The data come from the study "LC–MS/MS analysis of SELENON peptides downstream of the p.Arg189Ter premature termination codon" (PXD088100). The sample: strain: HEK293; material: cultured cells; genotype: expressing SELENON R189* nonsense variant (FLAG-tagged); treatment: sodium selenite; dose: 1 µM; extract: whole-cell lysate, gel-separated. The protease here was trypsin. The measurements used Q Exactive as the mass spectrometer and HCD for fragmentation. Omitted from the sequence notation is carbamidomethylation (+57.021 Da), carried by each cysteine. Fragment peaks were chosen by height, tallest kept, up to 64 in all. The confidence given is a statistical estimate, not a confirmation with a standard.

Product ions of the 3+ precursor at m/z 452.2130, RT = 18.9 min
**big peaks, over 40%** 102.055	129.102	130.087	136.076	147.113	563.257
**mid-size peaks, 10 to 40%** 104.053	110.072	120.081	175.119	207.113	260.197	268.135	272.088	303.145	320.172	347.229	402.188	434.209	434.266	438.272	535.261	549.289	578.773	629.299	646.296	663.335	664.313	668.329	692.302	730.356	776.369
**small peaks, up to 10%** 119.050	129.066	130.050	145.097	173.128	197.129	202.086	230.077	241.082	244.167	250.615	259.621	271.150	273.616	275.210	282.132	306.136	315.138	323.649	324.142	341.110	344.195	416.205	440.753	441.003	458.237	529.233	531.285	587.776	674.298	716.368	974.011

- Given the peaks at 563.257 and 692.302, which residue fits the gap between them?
  The match is glutamate (E): gap 129.045, residue mass 129.043.

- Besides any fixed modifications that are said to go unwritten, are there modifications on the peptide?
  No modifications to list.

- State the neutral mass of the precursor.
  By the relation M = (m/z − 1.00728) × 3, M is 1353.617 Da.

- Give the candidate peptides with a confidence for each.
  1. YRNEENDSSLK	99%

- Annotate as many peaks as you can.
  129.102: y(1)-H2O; 136.076: immonium Y; 147.113: y(1); 102.055: immonium E; 563.257: b(4); 130.087: y(1)-NH3; 663.335: y(6); 434.209: b(3); 434.266: y(4); 549.289: y(5); 692.302: b(5); 303.145: b(2)-NH3; 347.229: y(3); 535.261: a(4); 260.197: y(2); 320.172: b(2); 646.296: y(6)-NH3; 282.132: b(4)^2+; 674.298: b(5)-H2O; 230.077: int(ND); 587.776: y(10)-NH3^2+; 416.205: b(3)-H2O; 271.150: int(RN); 529.233: int(RNEE); 273.616: b(4)-NH3^2+
Likely also present: KFGNPGER (2+, m/z 452.74): 175.119: y(1); 458.237: y(4); 629.299: y(6); 730.356: b(7); 776.369: y(7)